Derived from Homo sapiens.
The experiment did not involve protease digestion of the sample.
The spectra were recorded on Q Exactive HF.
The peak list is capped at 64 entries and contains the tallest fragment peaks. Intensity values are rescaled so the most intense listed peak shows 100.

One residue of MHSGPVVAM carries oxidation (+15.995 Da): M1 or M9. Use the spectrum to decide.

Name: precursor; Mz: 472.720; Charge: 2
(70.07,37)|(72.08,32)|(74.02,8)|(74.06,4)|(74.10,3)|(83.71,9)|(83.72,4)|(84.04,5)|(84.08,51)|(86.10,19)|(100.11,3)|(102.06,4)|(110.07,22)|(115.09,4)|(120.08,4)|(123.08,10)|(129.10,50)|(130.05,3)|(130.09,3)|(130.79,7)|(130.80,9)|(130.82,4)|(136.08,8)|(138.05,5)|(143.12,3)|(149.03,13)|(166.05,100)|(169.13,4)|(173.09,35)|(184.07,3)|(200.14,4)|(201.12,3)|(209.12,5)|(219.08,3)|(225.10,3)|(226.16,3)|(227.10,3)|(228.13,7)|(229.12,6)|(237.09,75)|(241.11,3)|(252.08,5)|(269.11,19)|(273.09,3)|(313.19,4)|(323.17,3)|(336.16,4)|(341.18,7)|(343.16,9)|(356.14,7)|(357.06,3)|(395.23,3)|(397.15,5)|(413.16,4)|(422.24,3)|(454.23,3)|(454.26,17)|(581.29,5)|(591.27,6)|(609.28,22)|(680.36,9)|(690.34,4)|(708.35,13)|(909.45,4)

The modified residue is M9: MHSGPVVAM[Oxidation]. Ion(s) y1+ at 166.05, y2+ at 237.09 and b6+ at 609.28: match for M9, no match for M1.

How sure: 0.99
Ion assignments:
| m/z | ion |
|---|---|
| 70.07 | P immonium |
| 72.08 | V immonium |
| 102.06 | y1-CH4SO+ |
| 110.07 | H immonium |
| 166.05 | y1+ |
| 173.09 | y2-CH4SO+ |
| 219.08 | y2-H2O+ |
| 225.10 | internal HS |
| 237.09 | y2+ |
| 241.11 | a2+ |
| 269.11 | b2+ |
| 336.16 | y3+ |
| 341.18 | internal SGPV |
| 356.14 | b3+ |
| 413.16 | b4+ |
| 581.29 | a6+ |
| 591.27 | b6-H2O+ |
| 609.28 | b6+ |
| 680.36 | a7+ |
| 690.34 | b7-H2O+ |
| 708.35 | b7+ |